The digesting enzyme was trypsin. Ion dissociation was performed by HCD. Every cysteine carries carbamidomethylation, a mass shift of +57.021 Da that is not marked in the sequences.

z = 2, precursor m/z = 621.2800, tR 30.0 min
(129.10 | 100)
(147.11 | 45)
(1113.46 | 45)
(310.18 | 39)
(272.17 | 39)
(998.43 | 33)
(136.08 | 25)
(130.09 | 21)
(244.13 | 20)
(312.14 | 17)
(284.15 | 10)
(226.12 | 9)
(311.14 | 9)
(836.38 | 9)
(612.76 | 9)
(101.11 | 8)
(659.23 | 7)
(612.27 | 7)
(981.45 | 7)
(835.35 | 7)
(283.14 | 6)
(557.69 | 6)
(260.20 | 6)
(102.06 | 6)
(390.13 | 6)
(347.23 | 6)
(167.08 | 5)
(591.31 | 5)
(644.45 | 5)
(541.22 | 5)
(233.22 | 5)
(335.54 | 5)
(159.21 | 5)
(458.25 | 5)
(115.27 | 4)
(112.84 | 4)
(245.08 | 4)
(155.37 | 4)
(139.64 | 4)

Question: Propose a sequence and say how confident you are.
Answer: KN(deam)YEDEDSLK
Estimated confidence: very strong

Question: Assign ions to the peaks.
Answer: 101.11 [a1], 102.06 [Imm-E], 129.10 [y1-H2O], 130.09 [y1-NH3], 136.08 [Imm-Y], 147.11 [y1], 226.12 [b2-H2O], 244.13 [b2], 245.08 [int ED], 260.20 [y2], 347.23 [y3], 591.31 [y5], 612.27 [parent-H2O^2], 612.76 [parent-NH3^2], 835.35 [y7], 998.43 [y8], 1113.46 [y9]

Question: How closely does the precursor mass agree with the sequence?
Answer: The mass error is -0.4 ppm, as the calculated m/z is 621.2802.

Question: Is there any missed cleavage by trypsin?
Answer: Missed cleavage count: 1; located after K1.

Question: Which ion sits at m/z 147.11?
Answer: m/z 147.11 is assigned as y1, that is, the last residue (K), charge 1+.